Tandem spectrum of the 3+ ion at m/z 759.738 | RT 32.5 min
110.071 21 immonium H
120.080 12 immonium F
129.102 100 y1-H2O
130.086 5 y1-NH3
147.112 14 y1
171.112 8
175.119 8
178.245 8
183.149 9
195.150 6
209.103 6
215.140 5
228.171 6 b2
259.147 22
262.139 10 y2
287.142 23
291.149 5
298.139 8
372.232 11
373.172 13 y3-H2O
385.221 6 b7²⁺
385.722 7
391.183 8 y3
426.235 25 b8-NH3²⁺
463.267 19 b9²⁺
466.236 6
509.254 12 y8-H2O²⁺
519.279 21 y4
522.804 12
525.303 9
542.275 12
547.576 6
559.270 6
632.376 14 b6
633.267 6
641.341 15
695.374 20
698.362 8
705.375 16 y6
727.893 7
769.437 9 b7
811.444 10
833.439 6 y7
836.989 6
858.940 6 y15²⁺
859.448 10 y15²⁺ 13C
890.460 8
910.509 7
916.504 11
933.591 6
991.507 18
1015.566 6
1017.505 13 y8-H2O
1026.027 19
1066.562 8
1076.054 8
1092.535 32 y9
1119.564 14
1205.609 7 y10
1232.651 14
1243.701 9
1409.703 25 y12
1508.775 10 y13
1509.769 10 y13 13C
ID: KVSFVAHVGFLGW(+15.99)QSVKEDK
Confidence in the match: 75%
Alternative assignments: none of these (25%)

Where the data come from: The sample analysed here came from Prevotella intermedia ATCC 25611 = DSM 20706. The sample: strain: ATCC 25611; medium: brain-heart infusion and tryptic soy broth with hemin, vitamin K and cysteine; time: 24 h growth. Protein digestion was performed with trypsin. The instrument in this experiment was Orbitrap Fusion Lumos.